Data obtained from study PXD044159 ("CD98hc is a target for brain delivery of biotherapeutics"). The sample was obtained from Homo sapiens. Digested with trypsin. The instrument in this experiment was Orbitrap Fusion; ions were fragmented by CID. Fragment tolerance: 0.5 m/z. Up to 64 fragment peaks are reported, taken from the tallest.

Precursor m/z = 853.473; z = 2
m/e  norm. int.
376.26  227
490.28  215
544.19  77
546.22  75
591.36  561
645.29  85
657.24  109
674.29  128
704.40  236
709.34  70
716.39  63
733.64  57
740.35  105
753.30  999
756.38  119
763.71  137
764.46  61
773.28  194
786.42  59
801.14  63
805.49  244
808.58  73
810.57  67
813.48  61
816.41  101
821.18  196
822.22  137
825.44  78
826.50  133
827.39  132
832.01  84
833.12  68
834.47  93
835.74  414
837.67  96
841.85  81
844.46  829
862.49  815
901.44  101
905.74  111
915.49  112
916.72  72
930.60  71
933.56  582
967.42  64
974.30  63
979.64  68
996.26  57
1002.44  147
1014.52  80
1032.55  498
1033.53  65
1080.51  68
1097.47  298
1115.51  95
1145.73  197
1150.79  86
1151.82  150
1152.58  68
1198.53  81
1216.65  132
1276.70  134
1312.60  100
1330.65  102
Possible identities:
- QSDVMIVAGTLTNK[TMT6plex]	0.99
Modifications: a TMT 6/10/11-plex tag on K14
Elemental formula: C70[13C]4H129N18[15N]O24S
Calculated mass: 1704.9283 Da
Bonds covered: 10 of 13
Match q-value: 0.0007
From protein: NADH dehydrogenase [ubiquinone] iron-sulfur protein 7, mitochondrial (NDUFS7, O75251)
Measured neutral mass: 1704.931 Da
Order not fixed by the main ion series: Q1-V4
Interpreted peaks: y1 376.26, y2 490.28, y3 591.36, y4 704.40, y5 805.49, y6 862.49, y7 933.56, y8 1032.55, y9 1145.73, y10 1276.70, b6 674.29, b7 773.28, b9 901.44, b10 1002.44, b11 1115.51, b12 1216.65, b13 1330.65, y7-H2O 915.49, b5-NH3 544.19, b6-NH3 657.24, b7-NH3 756.38, b11-H2O 1097.47, b12-H2O 1198.53, b13-H2O 1312.60, a8 816.41, y8 M+1 1033.53